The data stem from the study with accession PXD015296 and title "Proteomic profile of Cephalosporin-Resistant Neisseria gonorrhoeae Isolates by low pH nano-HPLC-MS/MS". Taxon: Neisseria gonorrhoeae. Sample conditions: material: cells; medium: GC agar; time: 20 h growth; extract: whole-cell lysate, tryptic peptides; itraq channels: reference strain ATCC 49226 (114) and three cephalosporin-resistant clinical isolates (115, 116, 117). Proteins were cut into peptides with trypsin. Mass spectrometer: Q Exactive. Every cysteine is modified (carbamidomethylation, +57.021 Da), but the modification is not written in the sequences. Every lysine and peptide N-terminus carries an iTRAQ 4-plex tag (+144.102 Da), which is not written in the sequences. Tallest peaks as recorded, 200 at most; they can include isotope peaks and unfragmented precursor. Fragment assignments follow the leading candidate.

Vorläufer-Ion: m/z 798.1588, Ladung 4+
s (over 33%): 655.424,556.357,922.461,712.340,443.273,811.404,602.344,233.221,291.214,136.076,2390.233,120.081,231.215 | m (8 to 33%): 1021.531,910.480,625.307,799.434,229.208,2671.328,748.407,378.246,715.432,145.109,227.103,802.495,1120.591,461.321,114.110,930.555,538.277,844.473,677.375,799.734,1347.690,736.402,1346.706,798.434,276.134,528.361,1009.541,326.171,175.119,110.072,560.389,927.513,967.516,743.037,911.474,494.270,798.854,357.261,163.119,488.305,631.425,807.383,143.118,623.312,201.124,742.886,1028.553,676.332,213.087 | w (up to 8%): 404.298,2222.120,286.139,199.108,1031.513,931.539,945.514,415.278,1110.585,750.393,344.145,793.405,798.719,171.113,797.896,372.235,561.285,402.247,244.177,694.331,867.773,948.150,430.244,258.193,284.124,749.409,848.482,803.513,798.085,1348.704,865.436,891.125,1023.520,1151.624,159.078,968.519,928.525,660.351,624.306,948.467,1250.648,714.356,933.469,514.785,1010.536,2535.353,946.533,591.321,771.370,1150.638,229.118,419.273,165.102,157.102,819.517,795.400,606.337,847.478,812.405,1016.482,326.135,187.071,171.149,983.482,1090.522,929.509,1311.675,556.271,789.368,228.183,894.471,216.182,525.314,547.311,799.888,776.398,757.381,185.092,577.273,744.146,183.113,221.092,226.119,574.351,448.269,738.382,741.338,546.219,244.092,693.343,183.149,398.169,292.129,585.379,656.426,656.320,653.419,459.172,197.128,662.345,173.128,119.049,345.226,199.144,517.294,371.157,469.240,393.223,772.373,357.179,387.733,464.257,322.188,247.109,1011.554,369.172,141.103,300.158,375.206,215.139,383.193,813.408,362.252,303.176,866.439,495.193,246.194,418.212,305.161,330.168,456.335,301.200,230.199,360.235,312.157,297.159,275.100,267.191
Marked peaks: 655.424 is b(5) | 556.357 is b(4) | 712.340 is y(5) | 443.273 is b(3) | 811.404 is y(6) | 291.214 is y(1) | 136.076 is immonium Y | 120.081 is immonium F | 910.480 is y(7) | 625.307 is y(4) | 378.246 is y(2) | 145.109 is intact tag | 802.495 is b(6) | 114.110 is tag reporter | 930.555 is b(7) | 538.277 is y(3) | 276.134 is int FQ | 528.361 is a(4) | 1009.541 is y(8) | 143.118 is int GI-CO | 201.124 is int TV | 286.139 is int GID | 415.278 is a(3) | 1110.585 is y(9) | 344.145 is int IDD | 793.405 is y(6)-H2O | 171.113 is int GI | 372.235 is b(2) | 694.331 is y(5)-H2O | 258.193 is b(1) | 159.078 is int AS | 1010.536 is y(8) isotope | 1150.638 is b(9) | 229.118 is int ID | 812.405 is y(6) isotope | 187.071 is int DA | 171.149 is int VV-CO | 183.113 is int TV-H2O | 221.092 is int YG | 292.129 is int QY | 656.426 is b(5) isotope | 459.172 is int DDLD | 173.128 is int TV-CO | 199.144 is int VV | 813.408 is y(6) 2nd isotope | 330.168 is int ETV | 230.199 is a(1) | 360.235 is y(2)-H2O | 312.157 is int ETV-H2O
Matches:
  LNALVFQYGIDDLDASAETVVVSSCSK (99%)
Mods: only the fixed ones; Monoisotopic mass: 3188.6155 Da; Matched intensity: 42%; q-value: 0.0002; Organism: Neisseria gonorrhoeae; Observed mass: 3188.606 Da; Order not fixed by the main ion series: Y8-G9, I10-E18